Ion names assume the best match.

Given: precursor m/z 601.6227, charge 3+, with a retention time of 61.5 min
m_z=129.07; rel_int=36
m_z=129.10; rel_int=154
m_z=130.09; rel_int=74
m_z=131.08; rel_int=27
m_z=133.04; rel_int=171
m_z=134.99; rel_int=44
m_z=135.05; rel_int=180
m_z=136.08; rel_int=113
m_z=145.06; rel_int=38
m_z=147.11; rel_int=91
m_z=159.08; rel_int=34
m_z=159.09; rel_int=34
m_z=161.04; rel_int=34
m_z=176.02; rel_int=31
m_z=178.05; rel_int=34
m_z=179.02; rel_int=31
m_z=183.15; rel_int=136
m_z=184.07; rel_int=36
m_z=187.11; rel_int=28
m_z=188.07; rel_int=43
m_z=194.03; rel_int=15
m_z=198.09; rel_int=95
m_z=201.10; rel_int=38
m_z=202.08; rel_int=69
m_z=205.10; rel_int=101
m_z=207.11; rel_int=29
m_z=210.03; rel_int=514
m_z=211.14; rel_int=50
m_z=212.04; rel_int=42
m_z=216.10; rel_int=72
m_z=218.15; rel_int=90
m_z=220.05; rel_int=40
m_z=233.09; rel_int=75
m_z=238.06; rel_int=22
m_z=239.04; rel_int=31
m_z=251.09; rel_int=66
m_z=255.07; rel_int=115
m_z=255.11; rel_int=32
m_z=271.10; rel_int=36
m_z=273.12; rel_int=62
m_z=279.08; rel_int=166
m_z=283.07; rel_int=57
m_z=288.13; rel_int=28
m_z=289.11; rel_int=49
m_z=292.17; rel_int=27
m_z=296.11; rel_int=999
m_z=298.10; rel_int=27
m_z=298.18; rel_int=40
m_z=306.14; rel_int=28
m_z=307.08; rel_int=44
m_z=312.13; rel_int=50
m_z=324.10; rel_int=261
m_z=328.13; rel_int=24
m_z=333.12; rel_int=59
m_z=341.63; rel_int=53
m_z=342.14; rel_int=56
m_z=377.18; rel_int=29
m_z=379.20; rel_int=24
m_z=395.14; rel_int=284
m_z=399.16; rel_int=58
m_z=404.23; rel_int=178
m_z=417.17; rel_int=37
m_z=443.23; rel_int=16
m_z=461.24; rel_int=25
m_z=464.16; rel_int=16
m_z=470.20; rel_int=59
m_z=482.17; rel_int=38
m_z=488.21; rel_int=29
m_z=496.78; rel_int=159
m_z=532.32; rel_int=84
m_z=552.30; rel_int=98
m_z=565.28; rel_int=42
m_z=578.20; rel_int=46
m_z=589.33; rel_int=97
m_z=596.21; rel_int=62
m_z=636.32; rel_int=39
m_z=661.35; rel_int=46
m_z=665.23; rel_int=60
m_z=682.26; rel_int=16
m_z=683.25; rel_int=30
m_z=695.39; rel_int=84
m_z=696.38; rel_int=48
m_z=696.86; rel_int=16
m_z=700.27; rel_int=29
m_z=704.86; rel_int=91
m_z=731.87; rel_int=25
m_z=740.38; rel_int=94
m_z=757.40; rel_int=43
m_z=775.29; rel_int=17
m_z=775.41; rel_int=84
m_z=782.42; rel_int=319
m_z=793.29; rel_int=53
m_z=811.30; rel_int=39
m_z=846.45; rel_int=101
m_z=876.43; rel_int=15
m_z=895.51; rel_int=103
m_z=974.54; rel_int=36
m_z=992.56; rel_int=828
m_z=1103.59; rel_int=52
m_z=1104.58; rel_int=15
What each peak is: 147.11 = y(1) +K, 218.15 = y(2) +A, 404.23 = y(3) +W, 532.32 = y(4) +K, 695.39 = y(5) +Y, 782.42 = y(6) +S, 895.51 = y(7) +L, 992.56 = y(8) +P, 496.78 = y(8)²⁺, 661.35 = y(12)²⁺, 704.86 = y(13)²⁺ +S, 740.38 = y(14)²⁺ +A, 324.10 = b(2) +C[Carbamidomethyl]Y, 395.14 = b(3) +A, 482.17 = b(4) +S, 596.21 = b(6) +GG, 683.25 = b(7) +S, 811.30 = b(8) +Q, 129.10 = y(1)-H2O, 130.09 = y(1)-NH3, 974.54 = y(8)-H2O, 1103.59 = y(9)-NH3, 552.30 = y(9)-NH3²⁺, 731.87 = y(14)-NH3²⁺, 464.16 = b(4)-H2O, 578.20 = b(6)-H2O, 665.23 = b(7)-H2O, 793.29 = b(8)-H2O, 133.04 = a(1), 296.11 = a(2), 131.08 = AS-CO internal, 145.06 = SG internal, 159.08 = AS internal, 183.15 = PL-CO internal, 184.07 = SGG-H2O internal, 198.09 = SQ-H2O internal, 202.08 = SGG internal, 211.14 = PL internal, 216.10 = SQ internal, 255.11 = GSQ-H2O internal, 273.12 = GSQ internal, 289.11 = SGGS internal, 292.17 = YK internal, 298.18 = PLS internal, 379.20 = SYK internal, 461.24 = PLSY internal, 565.28 = SYKW internal, 589.33 = PLSYK internal, 775.41 = PLSYKW internal, 136.08 = Y immonium, 159.09 = W immonium
ID: C[Carbamidomethyl]YASGGSQPLSYKWAK 0.99
Chemical formula: C81H119N21O24S; Bonds covered: 13 of 15; Taxon: Homo sapiens; Measured neutral mass: 1801.846 Da; Order not fixed by the main ion series: C1-Y2

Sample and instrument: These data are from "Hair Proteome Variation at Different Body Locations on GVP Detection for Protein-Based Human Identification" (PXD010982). The sample is from Homo sapiens. Conditions of this sample: material: hair. Digestion: trypsin. Data were collected with HCD fragmentation on Q Exactive.